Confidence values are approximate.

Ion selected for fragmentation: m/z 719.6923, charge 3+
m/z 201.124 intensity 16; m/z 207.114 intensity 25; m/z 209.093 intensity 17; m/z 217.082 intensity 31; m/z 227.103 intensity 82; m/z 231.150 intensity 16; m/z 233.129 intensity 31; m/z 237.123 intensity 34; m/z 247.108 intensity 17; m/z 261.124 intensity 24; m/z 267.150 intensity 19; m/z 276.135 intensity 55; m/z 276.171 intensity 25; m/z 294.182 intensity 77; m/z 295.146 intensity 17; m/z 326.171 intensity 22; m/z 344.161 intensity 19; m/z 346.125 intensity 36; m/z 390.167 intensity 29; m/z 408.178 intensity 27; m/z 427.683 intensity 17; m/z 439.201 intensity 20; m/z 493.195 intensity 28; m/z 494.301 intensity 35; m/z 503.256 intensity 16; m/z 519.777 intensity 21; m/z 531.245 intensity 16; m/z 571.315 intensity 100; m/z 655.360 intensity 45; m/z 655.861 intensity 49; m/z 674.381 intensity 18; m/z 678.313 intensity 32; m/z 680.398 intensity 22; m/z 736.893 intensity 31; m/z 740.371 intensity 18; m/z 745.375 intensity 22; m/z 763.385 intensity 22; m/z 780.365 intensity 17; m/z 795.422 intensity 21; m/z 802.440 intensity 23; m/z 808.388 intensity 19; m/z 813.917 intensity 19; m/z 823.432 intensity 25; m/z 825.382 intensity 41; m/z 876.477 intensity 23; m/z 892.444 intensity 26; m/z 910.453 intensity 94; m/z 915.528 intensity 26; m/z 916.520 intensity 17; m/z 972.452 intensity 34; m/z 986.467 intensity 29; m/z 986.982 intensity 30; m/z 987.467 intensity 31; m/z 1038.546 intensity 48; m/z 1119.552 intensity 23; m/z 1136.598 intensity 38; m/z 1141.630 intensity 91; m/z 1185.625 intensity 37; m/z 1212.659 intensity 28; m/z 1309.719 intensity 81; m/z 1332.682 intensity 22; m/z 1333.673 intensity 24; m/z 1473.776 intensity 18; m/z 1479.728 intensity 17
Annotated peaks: 910.453 = y8, 294.182 = y2, 1038.546 = y9, 825.382 = b6, 1185.625 = y10, 346.125 = int. SEE, 494.301 = y4, 972.452 = b7, 678.313 = b5, 986.467 = y16++, 493.195 = int. SEEF, 892.444 = y8-H2O, 276.171 = y2-H2O, 1332.682 = y11, 680.398 = y6, 519.777 = y9++, 795.422 = y7, 813.917 = y13++, 740.371 = y12++, 1479.728 = y12, 531.245 = b4
Interpretation: K(+57.02)SEEFFFFKDDSVSLFK (uncertain, 60%) or (+57.02)-KSEEFFFFKDDSVSLFK (outside chance, 25%)
Positional isomers that this scan does not fully resolve.
Observed mass: 2156.055 Da

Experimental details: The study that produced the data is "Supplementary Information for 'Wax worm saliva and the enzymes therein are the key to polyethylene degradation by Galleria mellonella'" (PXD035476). The biological source of the sample is Galleria mellonella. Recorded for this sample: material: saliva; time: larva; medium: beeswax. Proteolysis: trypsin. The instrument in this experiment was Q Exactive HF.